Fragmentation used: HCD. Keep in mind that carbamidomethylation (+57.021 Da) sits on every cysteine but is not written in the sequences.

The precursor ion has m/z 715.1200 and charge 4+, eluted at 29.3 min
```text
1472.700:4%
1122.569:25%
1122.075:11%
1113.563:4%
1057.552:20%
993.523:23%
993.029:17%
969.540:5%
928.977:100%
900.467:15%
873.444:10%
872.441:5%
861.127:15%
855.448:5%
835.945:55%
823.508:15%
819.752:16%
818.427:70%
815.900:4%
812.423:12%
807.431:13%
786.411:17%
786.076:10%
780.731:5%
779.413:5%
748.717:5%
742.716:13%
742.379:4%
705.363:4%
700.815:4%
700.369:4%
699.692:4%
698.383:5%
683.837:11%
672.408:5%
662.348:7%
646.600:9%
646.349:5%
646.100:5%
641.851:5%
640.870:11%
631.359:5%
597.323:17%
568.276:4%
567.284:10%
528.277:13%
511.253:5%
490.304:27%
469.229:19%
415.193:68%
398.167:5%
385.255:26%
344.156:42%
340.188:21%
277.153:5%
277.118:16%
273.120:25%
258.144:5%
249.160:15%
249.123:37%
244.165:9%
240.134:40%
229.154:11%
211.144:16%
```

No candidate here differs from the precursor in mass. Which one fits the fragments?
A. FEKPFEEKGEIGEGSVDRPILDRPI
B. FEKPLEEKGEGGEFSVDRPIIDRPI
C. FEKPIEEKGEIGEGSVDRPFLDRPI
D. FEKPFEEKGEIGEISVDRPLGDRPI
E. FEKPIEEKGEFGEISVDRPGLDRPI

FEKPLEEKGEGGEFSVDRPIIDRPI (B). Count of matched b and y ions: 9 for A, 19 for B, 17 for C, 6 for D and 15 for E.

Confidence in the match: strong
Identified fragments: y2 at 229.15, y3 at 385.26, y7 at 823.51, y8 2+ at 490.30, y11 2+ at 640.87, y14 2+ at 807.43, y15 2+ at 835.95, y16 2+ at 900.47, y17 2+ at 928.98, y18 2+ at 993.03, y18 3+ at 662.35, y19 2+ at 1057.55, y19 3+ at 705.36, y20 2+ at 1122.08, y21 3+ at 786.08, y22 3+ at 818.43, y23 3+ at 861.13, y23 4+ at 646.10, b2 at 277.12, b7 at 873.44, y2-H2O at 211.14, y20-NH3 2+ at 1113.56, a2 at 249.12, internal EK-H2O at 240.13, internal EK at 258.14, internal PLE at 340.19, internal PLEE at 469.23, internal PLEEK at 597.32, y23 4+ isotope at 646.35, y23 4+ 2nd isotope at 646.60, y21 3+ isotope at 786.41, y18 2+ isotope at 993.52, y20 2+ isotope at 1122.57